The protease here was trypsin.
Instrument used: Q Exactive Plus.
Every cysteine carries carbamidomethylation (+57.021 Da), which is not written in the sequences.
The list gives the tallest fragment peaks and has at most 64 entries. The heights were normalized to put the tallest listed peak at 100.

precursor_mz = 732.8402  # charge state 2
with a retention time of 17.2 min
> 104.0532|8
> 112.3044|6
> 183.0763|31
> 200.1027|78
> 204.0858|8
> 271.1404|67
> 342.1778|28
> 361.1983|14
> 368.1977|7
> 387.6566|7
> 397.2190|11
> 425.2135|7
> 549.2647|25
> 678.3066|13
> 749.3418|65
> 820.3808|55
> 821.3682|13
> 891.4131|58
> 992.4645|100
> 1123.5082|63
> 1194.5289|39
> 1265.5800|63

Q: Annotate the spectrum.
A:
m/z 549.2647: y5+
m/z 678.3066: y6+ +E
m/z 749.3418: y7+ +A
m/z 820.3808: y8+ +A
m/z 891.4131: y9+ +A
m/z 992.4645: y10+ +T
m/z 1123.5082: y11+ +M
m/z 1265.5800: y13+ +AA
m/z 200.1027: b2+ +AQ
m/z 271.1404: b3+ +A
m/z 342.1778: b4+ +A
m/z 183.0763: b2-NH3+
m/z 104.0532: M immonium

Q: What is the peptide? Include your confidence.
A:
  AQAAMTAAAESSAER (confidence 0.99)

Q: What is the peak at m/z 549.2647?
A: Ion y5+ is the peak at m/z 549.2647: the last 5 residues (SSAER), charge 1+.